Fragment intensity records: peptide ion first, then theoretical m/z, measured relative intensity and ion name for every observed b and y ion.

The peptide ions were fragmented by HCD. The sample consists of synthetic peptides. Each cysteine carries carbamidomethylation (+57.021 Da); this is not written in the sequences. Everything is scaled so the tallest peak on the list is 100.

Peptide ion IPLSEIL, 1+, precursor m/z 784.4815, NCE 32
> 132.102 1 y1;
> 211.144 48 b2;
> 245.186 9 y2;
> 324.228 18 b3;
> 411.260 16 b4;
> 461.261 2 y4;
> 540.303 100 b5;
> 653.387 35 b6;
> 671.397 32 y6

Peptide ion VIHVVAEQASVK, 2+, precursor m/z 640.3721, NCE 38
> 147.113 29 y1;
> 213.160 2 b2;
> 246.181 13 y2;
> 333.213 20 y3;
> 350.219 100 b3;
> 374.721 2 b7^2;
> 404.250 16 y4;
> 438.751 2 b8^2;
> 449.287 19 b4;
> 532.309 10 y5;
> 534.296 22 y10^2;
> 548.355 10 b5;
> 619.393 5 b6;
> 661.352 9 y6;
> 732.389 23 y7;
> 748.435 6 b7;
> 831.457 56 y8;
> 876.494 4 b8;
> 930.525 29 y9;
> 947.531 2 b9;
> 1067.584 7 y10

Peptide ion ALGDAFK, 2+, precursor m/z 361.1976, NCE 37
> 147.113 100 y1;
> 185.128 18 b2;
> 294.181 96 y2;
> 357.177 7 b4;
> 365.218 50 y3;
> 480.245 10 y4;
> 537.267 57 y5;
> 650.351 5 y6

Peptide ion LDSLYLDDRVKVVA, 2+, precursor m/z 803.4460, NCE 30
> 189.123 16 y2;
> 229.118 50 b2;
> 288.192 5 y3;
> 316.150 100 b3;
> 416.287 11 y4;
> 429.234 24 b4;
> 589.332 12 y10^2;
> 592.298 14 b5;
> 645.874 11 y11^2;
> 659.854 20 b11^2;
> 671.456 16 y6;
> 689.390 22 y12^2;
> 705.382 5 b6;
> 709.388 93 b12^2;
> 746.904 12 y13^2;
> 758.922 37 b13^2;
> 786.483 26 y7;
> 901.510 46 y8;
> 1014.594 55 y9;
> 1091.537 13 b9;
> 1177.658 63 y10;
> 1190.605 17 b10;
> 1290.742 8 y11;
> 1318.700 22 b11;
> 1377.774 12 y12;
> 1417.769 5 b12

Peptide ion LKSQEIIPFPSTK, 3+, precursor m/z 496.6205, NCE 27
> 242.186 2 b2;
> 248.160 2 y2;
> 293.663 4 b5^2;
> 335.193 2 y3;
> 338.687 48 y6^2;
> 350.205 9 b6^2;
> 395.229 3 y7^2;
> 406.747 2 b7^2;
> 432.245 53 y4;
> 457.277 1 b4;
> 579.314 7 y5;
> 580.322 2 y10^2;
> 586.320 20 b5;
> 676.366 100 y6;
> 699.404 55 b6;
> 789.451 5 y7;
> 812.488 8 b7

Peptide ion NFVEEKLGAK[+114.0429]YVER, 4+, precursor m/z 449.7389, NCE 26
> 175.119 20 y1;
> 202.119 7 y3^2;
> 262.119 38 b2;
> 283.650 7 y4^2;
> 304.162 56 y2;
> 361.187 16 b3;
> 393.228 6 y9^3;
> 403.230 81 y3;
> 404.719 25 y5^2;
> 430.729 40 b7^2;
> 436.242 7 y10^3;
> 440.238 27 y6^2;
> 468.749 28 y7^2;
> 479.256 27 y11^3;
> 494.759 6 b9^2;
> 512.279 67 y12^3;
> 525.291 15 y8^2;
> 561.302 39 y13^3;
> 566.293 93 y4;
> 589.338 24 y9^2;
> 653.859 77 y10^2;
> 718.381 100 y11^2;
> 767.915 7 y12^2;
> 808.431 6 y5;
> 860.451 21 b7;
> 936.490 15 y7;
> 1049.574 5 y8

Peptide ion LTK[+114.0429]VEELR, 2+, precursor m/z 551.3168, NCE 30
> 175.119 14 y1;
> 215.139 23 b2;
> 288.203 15 y2;
> 417.246 16 y3;
> 444.251 59 y6^2;
> 457.277 16 b3;
> 494.775 69 y7^2;
> 546.288 66 y4;
> 556.345 5 b4;
> 645.357 100 y5;
> 685.388 2 b5;
> 887.495 66 y6;
> 988.542 23 y7